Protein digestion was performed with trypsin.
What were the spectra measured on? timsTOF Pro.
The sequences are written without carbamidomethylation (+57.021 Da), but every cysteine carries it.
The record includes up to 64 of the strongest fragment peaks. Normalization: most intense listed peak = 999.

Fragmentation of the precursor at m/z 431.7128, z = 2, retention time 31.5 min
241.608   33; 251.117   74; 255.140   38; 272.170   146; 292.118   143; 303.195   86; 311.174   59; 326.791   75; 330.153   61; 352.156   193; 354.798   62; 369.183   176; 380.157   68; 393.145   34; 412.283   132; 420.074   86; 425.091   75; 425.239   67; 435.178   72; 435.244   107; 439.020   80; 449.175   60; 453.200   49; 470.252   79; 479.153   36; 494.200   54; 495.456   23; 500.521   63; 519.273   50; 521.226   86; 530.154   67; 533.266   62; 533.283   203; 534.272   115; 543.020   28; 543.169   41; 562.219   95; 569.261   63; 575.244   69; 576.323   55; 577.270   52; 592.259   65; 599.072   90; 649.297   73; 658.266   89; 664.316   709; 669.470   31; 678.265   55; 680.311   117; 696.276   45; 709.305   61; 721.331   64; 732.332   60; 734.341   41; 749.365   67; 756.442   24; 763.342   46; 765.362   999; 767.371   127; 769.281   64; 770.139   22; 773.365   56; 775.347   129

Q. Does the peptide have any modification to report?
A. No, none.

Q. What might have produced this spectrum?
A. PTMFNPR
Match probability: 90%

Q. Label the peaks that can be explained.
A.
- y_6, 765.362
- y_5, 664.316
- y_4, 533.283
- y_3-NH3, 369.183
- y_2, 272.170
- b_3, 330.153